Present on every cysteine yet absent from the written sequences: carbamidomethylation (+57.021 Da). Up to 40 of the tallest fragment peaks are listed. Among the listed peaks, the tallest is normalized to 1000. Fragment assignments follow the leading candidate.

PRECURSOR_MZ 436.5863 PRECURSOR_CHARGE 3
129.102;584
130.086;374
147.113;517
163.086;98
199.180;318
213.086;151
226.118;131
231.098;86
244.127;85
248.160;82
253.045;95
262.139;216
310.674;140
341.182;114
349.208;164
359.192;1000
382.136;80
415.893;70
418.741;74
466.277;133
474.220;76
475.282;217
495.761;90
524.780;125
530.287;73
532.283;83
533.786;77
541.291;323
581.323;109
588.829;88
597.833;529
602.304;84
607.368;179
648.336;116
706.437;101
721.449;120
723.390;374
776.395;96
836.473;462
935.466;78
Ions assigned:
147.113,y1
262.139,y2
359.192,y3
474.220,y4
541.291,y9^2
597.833,y10^2
607.368,b5
706.437,b6
475.282,b8^2
581.323,b10^2
129.102,y1-18
130.086,y1-17
244.127,y2-18
341.182,y3-18
532.283,y9-18^2
588.829,y10-18^2
466.277,b8-18^2
199.180,a2
213.086,int. DP
Top hit: ILSRHVKDPDK
P(correct): 99%
Chemical formula: C57H98N18O17
Mass error: +1.0 ppm
Share of listed intensity explained: 66%
Bond coverage: 8 of 10
Precursor neutral mass: 1306.737 Da
Order not fixed by the main ion series: S3-H5

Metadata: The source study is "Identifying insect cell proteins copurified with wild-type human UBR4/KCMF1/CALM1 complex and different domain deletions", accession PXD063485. In terms of species, the sample is from Trichoplusia ni. Experimental condition: strain: High Five cells; material: purified recombinant human UBR4/KCMF1/CALM1 complex with copurified insect proteins; extract: HisTrap affinity and size-exclusion purification. Proteins were proteolysed with trypsin. Acquired on Orbitrap Exploris 480 with HCD.